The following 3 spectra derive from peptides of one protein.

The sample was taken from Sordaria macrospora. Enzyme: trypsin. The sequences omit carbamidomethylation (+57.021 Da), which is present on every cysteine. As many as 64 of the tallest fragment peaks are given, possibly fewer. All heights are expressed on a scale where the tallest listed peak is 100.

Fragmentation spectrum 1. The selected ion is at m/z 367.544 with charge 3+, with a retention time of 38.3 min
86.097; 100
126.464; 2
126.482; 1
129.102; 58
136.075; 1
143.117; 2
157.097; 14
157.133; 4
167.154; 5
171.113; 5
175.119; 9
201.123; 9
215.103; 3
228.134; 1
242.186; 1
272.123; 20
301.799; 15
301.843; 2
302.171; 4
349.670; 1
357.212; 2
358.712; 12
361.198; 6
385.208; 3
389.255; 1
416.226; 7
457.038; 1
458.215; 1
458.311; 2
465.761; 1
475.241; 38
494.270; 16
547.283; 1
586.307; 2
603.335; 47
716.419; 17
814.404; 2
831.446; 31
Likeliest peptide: LGVDIKNWR (0.99)
Identified fragments: 175.119 [y1] | 361.198 [y2] | 475.241 [y3] | 603.335 [y4] | 302.171 [y4(2+)] | 716.419 [y5] | 358.712 [y5(2+)] | 831.446 [y6] | 416.226 [y6(2+)] | 465.761 [y7(2+)] | 494.270 [y8(2+)] | 171.113 [b2] | 385.208 [b4] | 458.215 [y3-NH3] | 586.307 [y4-NH3] | 143.117 [a2] | 242.186 [a3] | 357.212 [a4] | 129.102 [internal-GV-CO] | 157.097 [internal-GV] | 215.103 [internal-VD] | 272.123 [internal-GVD] | 86.097 [imm L/I]

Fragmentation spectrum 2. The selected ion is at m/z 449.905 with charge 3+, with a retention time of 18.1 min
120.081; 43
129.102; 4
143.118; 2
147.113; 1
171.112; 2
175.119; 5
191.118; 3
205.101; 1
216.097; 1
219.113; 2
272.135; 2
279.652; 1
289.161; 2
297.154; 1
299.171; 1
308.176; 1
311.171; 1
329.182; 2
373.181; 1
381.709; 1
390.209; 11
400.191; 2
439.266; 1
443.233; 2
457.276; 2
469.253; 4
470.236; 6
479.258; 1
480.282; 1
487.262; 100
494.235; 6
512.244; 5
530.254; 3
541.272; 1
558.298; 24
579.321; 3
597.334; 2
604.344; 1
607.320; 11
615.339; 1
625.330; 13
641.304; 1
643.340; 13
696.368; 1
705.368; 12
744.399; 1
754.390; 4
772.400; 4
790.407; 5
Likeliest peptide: EGKGGTLFAPTNR (0.99)
Identified fragments: 175.119 [y1] | 289.161 [y2] | 390.209 [y3] | 487.262 [y4] | 558.298 [y5] | 279.652 [y5(2+)] | 705.368 [y6] | 530.254 [b6] | 643.340 [b7] | 790.407 [b8] | 272.135 [y2-NH3] | 373.181 [y3-NH3] | 469.253 [y4-H2O] | 470.236 [y4-NH3] | 541.272 [y5-NH3] | 297.154 [b3-H2O] | 512.244 [b6-H2O] | 625.330 [b7-H2O] | 772.400 [b8-H2O] | 191.118 [internal-FA-CO] | 216.097 [internal-TN] | 219.113 [internal-FA] | 329.182 [internal-GGTL] | 120.081 [imm F]

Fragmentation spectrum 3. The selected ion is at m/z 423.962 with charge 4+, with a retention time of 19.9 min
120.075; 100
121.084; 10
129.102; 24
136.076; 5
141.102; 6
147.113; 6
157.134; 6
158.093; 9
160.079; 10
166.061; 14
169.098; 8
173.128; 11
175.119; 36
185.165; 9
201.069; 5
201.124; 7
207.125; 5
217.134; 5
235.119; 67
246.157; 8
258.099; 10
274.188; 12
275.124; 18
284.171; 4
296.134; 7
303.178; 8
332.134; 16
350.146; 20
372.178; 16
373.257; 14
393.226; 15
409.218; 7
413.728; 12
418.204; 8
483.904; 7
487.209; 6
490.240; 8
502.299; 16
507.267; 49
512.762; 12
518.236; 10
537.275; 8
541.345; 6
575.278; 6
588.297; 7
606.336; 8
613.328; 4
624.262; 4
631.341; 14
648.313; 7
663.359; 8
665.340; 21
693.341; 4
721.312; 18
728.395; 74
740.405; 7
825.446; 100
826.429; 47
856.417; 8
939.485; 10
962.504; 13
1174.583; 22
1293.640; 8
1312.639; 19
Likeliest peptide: FPHHPDHPPEEVVR (0.99)
Identified fragments: 175.119 [y1] | 274.188 [y2] | 373.257 [y3] | 502.299 [y4] | 631.341 [y5] | 728.395 [y6] | 825.446 [y7] | 962.504 [y8] | 1174.583 [y10] | 158.093 [y1-NH3] | 613.328 [y5-H2O] | 1293.640 [y11-H2O] | 217.134 [a2] | 350.146 [internal-HPD] | 372.178 [internal-PHH]
Probably co-isolated: ASHIQAGVNFAR/3 at m/z 424.23, with 246.157 [y2] | 296.134 [b3] | 393.226 [y3] | 409.218 [b4] | 507.267 [y4] | 537.275 [b5] | 606.336 [y5] | 663.359 [y6] | 665.340 [b7]

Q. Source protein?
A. FAS1 domain-containing protein (SMACR_01367, A0A8S8ZUV7).

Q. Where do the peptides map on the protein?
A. FPHHPDHPPEEVVR (164-177), EGKGGTLFAPTNR (386-398), LGVDIKNWR (480-488).

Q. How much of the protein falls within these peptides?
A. 6%, that is 36 of 564 residues.